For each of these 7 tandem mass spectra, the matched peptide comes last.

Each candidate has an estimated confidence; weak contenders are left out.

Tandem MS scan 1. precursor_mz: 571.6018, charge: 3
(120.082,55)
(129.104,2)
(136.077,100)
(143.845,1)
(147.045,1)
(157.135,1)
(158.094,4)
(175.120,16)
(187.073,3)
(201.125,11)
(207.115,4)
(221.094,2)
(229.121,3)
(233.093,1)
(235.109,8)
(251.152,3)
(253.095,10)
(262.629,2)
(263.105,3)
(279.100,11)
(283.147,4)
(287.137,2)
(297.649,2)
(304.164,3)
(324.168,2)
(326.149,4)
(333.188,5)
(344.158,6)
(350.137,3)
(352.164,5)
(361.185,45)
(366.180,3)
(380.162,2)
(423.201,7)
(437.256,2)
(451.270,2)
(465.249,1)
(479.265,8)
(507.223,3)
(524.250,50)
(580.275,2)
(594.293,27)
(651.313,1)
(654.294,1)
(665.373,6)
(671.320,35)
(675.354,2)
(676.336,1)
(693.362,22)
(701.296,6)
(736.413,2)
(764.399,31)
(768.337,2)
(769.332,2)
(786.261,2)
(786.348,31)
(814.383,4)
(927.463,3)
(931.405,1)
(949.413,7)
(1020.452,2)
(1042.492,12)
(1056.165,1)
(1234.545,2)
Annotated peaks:
- 175.120: y1 +R
- 304.164: y2 +E
- 361.185: y3 +G
- 524.250: y4 +Y
- 262.629: y4++
- 671.320: y5 +F
- 786.348: y6 +D
- 949.413: y7 +Y
- 1020.452: y8 +A
- 1234.545: y10 +DV
- 229.121: b2 +DL
- 479.265: b4 +IH
- 594.293: b5 +D
- 297.649: b5++
- 693.362: b6 +V
- 764.399: b7 +A
- 927.463: b8 +Y
- 1042.492: b9 +D
- 158.094: y1-NH3
- 287.137: y2-NH3
- 344.158: y3-NH3
- 507.223: y4-NH3
- 654.294: y5-NH3
- 768.337: y6-H2O
- 931.405: y7-H2O
- 675.354: b6-H2O
- 201.125: a2
- 451.270: a4
- 187.073: int GE
- 207.115: int AY-CO
- 221.094: int YG
- 235.109: int AY
- 251.152: int IH
- 253.095: int HD
- 263.105: int DF
- 279.100: int YD
- 350.137: int AYD
- 352.164: int HDV
- 366.180: int IHD
- 423.201: int HDVA
- 465.249: int IHDV
- 120.082: immonium F
- 136.077: immonium Y
Peptide candidates:
1. DLIHDVAYDFYGER, 99%
Monoisotopic mass: 1711.7842 Da
Intensity explained: 91%
Bonds covered: 11 of 13

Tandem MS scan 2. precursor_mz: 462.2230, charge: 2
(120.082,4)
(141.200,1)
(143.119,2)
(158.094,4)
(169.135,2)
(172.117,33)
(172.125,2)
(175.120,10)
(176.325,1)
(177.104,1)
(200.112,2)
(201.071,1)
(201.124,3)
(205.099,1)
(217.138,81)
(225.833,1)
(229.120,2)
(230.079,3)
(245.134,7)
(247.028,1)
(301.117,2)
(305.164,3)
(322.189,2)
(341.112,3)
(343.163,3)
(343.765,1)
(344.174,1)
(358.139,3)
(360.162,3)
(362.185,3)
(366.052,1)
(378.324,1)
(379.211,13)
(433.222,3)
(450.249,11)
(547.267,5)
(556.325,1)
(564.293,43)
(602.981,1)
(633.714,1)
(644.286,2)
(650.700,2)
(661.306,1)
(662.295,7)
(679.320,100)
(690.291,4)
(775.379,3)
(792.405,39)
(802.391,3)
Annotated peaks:
- 175.120: y1 +R
- 322.189: y2 +F
- 379.211: y3 +G
- 450.249: y4 +A
- 564.293: y5 +N
- 679.320: y6 +D
- 792.405: y7 +L
- 245.134: b2 +ML
- 360.162: b3 +D
- 158.094: y1-NH3
- 305.164: y2-NH3
- 362.185: y3-NH3
- 433.222: y4-NH3
- 547.267: y5-NH3
- 661.306: y6-H2O
- 662.295: y6-NH3
- 775.379: y7-NH3
- 217.138: a2
- 177.104: int GF-CO
- 201.124: int LD-CO
- 205.099: int GF
- 229.120: int LD
- 230.079: int DN
- 301.117: int DNA
- 343.163: int LDN
- 358.139: int DNAG
- 120.082: immonium F
Peptide candidates:
1. MLDNAGFR, 99%
Monoisotopic mass: 922.4331 Da
Intensity explained: 84%
Bonds covered: 7 of 7

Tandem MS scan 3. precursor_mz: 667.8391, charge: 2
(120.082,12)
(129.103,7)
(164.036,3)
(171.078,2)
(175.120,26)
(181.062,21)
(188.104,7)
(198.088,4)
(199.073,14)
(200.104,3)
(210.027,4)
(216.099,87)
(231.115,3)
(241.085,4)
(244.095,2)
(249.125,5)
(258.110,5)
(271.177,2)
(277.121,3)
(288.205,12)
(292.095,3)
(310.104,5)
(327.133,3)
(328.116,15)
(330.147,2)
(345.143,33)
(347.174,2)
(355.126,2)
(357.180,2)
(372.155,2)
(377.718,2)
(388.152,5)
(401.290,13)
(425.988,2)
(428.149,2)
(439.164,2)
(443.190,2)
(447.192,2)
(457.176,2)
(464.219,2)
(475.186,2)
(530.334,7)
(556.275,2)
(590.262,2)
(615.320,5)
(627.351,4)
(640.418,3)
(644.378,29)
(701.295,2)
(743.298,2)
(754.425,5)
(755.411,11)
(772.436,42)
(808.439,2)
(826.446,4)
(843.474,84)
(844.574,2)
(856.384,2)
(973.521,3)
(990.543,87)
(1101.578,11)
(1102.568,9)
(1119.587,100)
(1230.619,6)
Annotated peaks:
- 175.120: y1 +R
- 288.205: y2 +I
- 401.290: y3 +I
- 530.334: y4 +E
- 644.378: y5 +N
- 772.436: y6 +Q
- 843.474: y7 +A
- 990.543: y8 +F
- 1119.587: y9 +E
- 216.099: b2 +SQ
- 345.143: b3 +E
- 271.177: y2-NH3
- 627.351: y5-NH3
- 754.425: y6-H2O
- 755.411: y6-NH3
- 377.718: y6-H2O++
- 826.446: y7-NH3
- 973.521: y8-NH3
- 1101.578: y9-H2O
- 1102.568: y9-NH3
- 1230.619: y10-NH3
- 615.320: y10-H2O++
- 198.088: b2-H2O
- 199.073: b2-NH3
- 327.133: b3-H2O
- 328.116: b3-NH3
- 475.186: b4-NH3
- 188.104: a2
- 200.104: int AQ
- 244.095: int NE
- 249.125: int EF-CO
- 258.110: int QE
- 277.121: int EF
- 347.174: int FAQ
- 357.180: int NEI
- 372.155: int QNE
- 443.190: int AQNE
- 120.082: immonium F
Peptide candidates:
1. SQEFAQNEIIR, 99%
Monoisotopic mass: 1333.6626 Da
Intensity explained: 88%
Bonds covered: 9 of 10

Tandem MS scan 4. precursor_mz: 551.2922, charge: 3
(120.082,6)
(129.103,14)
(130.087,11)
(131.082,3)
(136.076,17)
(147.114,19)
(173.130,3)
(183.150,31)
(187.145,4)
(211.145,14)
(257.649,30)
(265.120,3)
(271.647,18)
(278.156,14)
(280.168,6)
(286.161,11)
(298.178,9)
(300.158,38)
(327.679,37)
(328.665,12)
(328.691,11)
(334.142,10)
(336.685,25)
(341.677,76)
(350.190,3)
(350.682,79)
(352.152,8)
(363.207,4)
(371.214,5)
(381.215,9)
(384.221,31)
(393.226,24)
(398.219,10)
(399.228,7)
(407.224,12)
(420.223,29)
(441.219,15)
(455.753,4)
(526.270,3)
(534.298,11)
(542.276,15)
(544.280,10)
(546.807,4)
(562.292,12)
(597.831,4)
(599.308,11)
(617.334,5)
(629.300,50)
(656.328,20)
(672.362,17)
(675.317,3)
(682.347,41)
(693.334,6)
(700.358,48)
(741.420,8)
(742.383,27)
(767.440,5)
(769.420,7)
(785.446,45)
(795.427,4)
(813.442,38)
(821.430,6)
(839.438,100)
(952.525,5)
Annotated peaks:
- 147.114: y1 +K
- 278.156: y2 +M
- 441.219: y3 +Y
- 629.300: y5 +ST
- 742.383: y6 +L
- 839.438: y7 +P
- 420.223: y7++
- 952.525: y8 +I
- 271.647: b4++
- 599.308: b5 +G
- 300.158: b5++
- 700.358: b6 +T
- 350.682: b6++
- 813.442: b7 +I
- 407.224: b7++
- 455.753: b8++ +P
- 129.103: y1-H2O
- 130.087: y1-NH3
- 821.430: y7-H2O
- 682.347: b6-H2O
- 341.677: b6-H2O++
- 795.427: b7-H2O
- 398.219: b7-H2O++
- 546.807: b10-H2O++
- 672.362: a6
- 785.446: a7
- 183.150: int IP-CO
- 211.145: int IP
- 265.120: int TY
- 280.168: int PLS-H2O
- 298.178: int PLS
- 334.142: int STY-H2O
- 352.152: int STY
- 399.228: int PLST
- 562.292: int PLSTY
- 693.334: int PLSTYM
- 120.082: immonium F
- 136.076: immonium Y
Peptide candidates:
1. FRTHGTIPLSTYMK, 99%
Monoisotopic mass: 1650.8552 Da
Intensity explained: 74%
Bonds covered: 9 of 13

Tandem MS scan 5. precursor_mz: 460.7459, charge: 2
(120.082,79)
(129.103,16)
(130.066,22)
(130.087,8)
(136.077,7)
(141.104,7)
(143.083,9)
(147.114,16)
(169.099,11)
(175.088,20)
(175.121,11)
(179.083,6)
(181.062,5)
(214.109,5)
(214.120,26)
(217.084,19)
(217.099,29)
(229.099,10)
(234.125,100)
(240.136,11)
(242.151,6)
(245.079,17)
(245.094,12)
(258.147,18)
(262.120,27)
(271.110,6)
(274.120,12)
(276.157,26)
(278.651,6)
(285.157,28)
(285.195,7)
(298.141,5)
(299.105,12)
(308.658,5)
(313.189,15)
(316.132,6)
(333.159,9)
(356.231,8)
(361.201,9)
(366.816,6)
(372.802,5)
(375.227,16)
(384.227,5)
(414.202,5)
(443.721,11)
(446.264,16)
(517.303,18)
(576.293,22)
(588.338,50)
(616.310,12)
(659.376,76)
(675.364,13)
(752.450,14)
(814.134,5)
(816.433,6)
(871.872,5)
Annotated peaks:
- 147.114: y1 +K
- 276.157: y2 +E
- 375.227: y3 +V
- 446.264: y4 +A
- 517.303: y5 +A
- 588.338: y6 +A
- 659.376: y7 +A
- 262.120: b2 +NF
- 333.159: b3 +A
- 129.103: y1-H2O
- 130.087: y1-NH3
- 258.147: y2-H2O
- 245.094: b2-NH3
- 316.132: b3-NH3
- 234.125: a2
- 143.083: int AA
- 214.120: int AAA
- 242.151: int AAV
- 285.157: int AAAA
- 313.189: int AAAV
- 120.082: immonium F
Peptide candidates:
1. NFAAAAVEK, 99%
Monoisotopic mass: 919.4763 Da
Intensity explained: 62%
Bonds covered: 7 of 8

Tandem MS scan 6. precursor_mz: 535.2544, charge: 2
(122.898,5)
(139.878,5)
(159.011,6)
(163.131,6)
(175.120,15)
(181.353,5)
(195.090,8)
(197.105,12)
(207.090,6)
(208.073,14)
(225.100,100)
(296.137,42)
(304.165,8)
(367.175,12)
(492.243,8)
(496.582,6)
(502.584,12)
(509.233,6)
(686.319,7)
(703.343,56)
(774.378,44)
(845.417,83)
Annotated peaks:
- 175.120: y1 +R
- 304.165: y2 +E
- 492.243: y4 +ST
- 703.343: y6 +PN
- 774.378: y7 +A
- 845.417: y8 +A
- 225.100: b2 +SH
- 296.137: b3 +A
- 367.175: b4 +A
- 686.319: y6-NH3
- 207.090: b2-H2O
- 197.105: a2
Peptide candidates:
1. SHAAPNSTER, 99%
Monoisotopic mass: 1068.4948 Da
Intensity explained: 84%
Bonds covered: 6 of 9

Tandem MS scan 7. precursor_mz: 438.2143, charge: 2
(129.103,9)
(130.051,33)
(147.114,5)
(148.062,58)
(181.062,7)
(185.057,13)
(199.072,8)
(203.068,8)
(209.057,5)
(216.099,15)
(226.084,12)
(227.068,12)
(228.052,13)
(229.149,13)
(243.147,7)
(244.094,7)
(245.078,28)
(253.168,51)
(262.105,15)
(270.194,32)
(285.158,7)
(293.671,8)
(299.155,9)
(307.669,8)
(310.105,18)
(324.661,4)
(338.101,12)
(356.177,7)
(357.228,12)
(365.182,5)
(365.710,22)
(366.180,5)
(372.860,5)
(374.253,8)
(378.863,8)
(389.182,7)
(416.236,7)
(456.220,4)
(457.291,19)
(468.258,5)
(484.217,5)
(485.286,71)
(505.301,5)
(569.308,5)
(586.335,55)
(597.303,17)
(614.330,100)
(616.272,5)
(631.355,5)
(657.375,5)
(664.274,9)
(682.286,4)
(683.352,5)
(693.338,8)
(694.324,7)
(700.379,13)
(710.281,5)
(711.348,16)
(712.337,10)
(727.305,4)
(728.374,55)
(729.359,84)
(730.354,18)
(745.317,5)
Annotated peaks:
- 148.062: y1 +E
- 262.105: y2 +N
- 270.194: b2 +LR
- 357.228: b3 +S
- 485.286: b4 +Q
- 243.147: b4++
- 614.330: b5 +E
- 307.669: b5++
- 728.374: b6 +N
- 130.051: y1-H2O
- 244.094: y2-H2O
- 245.078: y2-NH3
- 745.317: y6-NH3
- 253.168: b2-NH3
- 468.258: b4-NH3
- 597.303: b5-NH3
- 299.155: b5-NH3++
- 711.348: b6-NH3
- 356.177: b6-NH3++
- 457.291: a4
- 586.335: a5
- 700.379: a6
- 216.099: int SQ
Peptide candidates:
1. LRSQENE, 98%
Monoisotopic mass: 874.4145 Da
Intensity explained: 61%
Bonds covered: 5 of 6

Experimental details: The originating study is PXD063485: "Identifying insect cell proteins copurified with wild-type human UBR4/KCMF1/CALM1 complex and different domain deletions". Species sampled: Trichoplusia ni. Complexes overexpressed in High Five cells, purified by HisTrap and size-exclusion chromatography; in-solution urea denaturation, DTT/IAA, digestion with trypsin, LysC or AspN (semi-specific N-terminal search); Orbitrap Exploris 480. Recorded for this sample: strain: High Five cells; material: purified recombinant human UBR4/KCMF1/CALM1 complex with copurified insect proteins; extract: HisTrap affinity and size-exclusion purification. The protein sample was treated with trypsin for digestion. The mass spectrometer used was Orbitrap Exploris 480, with HCD as the fragmentation method.